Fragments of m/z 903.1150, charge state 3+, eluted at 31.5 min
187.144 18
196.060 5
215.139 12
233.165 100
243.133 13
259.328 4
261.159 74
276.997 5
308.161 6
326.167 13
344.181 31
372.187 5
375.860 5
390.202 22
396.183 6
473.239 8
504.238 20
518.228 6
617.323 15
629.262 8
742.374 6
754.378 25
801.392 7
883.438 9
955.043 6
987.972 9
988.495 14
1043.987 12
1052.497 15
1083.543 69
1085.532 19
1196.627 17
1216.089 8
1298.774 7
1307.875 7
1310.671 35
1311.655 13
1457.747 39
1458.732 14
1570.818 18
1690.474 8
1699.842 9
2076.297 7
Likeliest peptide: FLETLESGMELFNLSLEHLNENK - 0.99
Modified residues: none | Molecular formula: C120H187N29O40S | Monoisotopic mass: 2706.3211 Da | Explained intensity: 82% | Backbone bonds with an ion: 14 of 22 | Organism: Helicobacter pylori | Measured neutral mass: 2706.323 Da | Residues the ladder does not order: F1-L2, T4-L5, S7-M9, S15-L16, N20-K23
Assigned peaks:
233.17  a2
261.16  b2
1083.54  y9
1457.75  y12
1310.67  y11
344.18  internal LET
754.38  y6
390.20  b3
504.24  y4
1570.82  y13
187.14  internal TL-CO
1196.63  y10
1052.50  y18^2
617.32  y5
1458.73  y12 iso1
1311.66  y11 iso1
326.17  internal LET-H2O
243.13  internal LE
215.14  internal TL
1043.99  y18-NH3^2
987.97  y17^2
1699.84  y14
883.44  y7
473.24  b4-H2O
372.19  b3-H2O

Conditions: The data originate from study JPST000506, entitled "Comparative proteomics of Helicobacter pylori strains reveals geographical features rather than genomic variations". Experimental condition: organism: Helicobacter pylori. enzyme=trypsin.